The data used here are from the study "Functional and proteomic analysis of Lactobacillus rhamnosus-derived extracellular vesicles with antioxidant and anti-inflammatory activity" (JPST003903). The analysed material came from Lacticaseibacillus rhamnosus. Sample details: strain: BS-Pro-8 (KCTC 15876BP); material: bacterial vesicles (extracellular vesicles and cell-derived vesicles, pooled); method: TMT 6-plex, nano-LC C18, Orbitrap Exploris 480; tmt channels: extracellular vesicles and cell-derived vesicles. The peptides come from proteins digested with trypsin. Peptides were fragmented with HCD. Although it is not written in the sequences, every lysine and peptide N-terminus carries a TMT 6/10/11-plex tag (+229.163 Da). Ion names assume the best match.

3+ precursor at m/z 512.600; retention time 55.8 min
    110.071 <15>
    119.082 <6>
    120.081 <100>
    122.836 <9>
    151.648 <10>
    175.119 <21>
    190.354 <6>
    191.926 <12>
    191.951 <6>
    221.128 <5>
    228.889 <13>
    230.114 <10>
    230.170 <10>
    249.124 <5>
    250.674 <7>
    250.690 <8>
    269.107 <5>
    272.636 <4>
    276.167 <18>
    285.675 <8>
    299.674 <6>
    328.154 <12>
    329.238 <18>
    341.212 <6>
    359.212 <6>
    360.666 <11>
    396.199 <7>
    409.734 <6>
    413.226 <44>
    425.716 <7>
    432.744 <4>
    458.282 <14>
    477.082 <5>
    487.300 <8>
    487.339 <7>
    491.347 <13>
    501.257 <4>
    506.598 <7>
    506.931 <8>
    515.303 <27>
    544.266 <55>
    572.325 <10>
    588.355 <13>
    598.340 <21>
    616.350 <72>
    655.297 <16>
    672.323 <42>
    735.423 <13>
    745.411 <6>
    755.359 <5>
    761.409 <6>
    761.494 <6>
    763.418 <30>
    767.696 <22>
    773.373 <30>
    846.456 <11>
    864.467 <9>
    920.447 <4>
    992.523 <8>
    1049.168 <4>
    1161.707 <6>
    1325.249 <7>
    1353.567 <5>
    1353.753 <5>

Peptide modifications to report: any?
None to report.

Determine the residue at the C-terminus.
Arginine, symbol R.

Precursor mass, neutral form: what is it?
Applying (m/z − 1.00728) × 3 yields 1534.778 Da.

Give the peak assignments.
110.07 imm. H
120.08 imm. F
175.12 y(1)
221.13 int TF-CO
230.11 int TQ
230.17 whole tag
249.12 int TF
269.11 int MH
272.64 y(4)++
276.17 y(2)
328.15 y(5)-NH3++
329.24 b(1)
396.20 y(3)-NH3
413.23 y(3)
458.28 b(2)
506.60 precursor-H2O+++
506.93 precursor-H2O+++ isotope
515.30 b(3)
544.27 y(4)
588.36 a(4)
598.34 b(4)-H2O
616.35 b(4)
655.30 y(5)-NH3
672.32 y(5)
735.42 a(5)
745.41 b(5)-H2O
755.36 y(6)-H2O
763.42 b(5)
773.37 y(6)
846.46 b(6)-H2O
864.47 b(6)
920.45 y(7)
992.52 b(7)

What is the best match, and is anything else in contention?
1) VEGTFTQMHTR (0.99)

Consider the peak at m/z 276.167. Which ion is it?
For m/z 276.167, the assignment is y(2): the last 2 residues (TR), charge 1+.

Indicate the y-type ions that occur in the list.
y1, y2, y3, y4, y5, y6 and y7.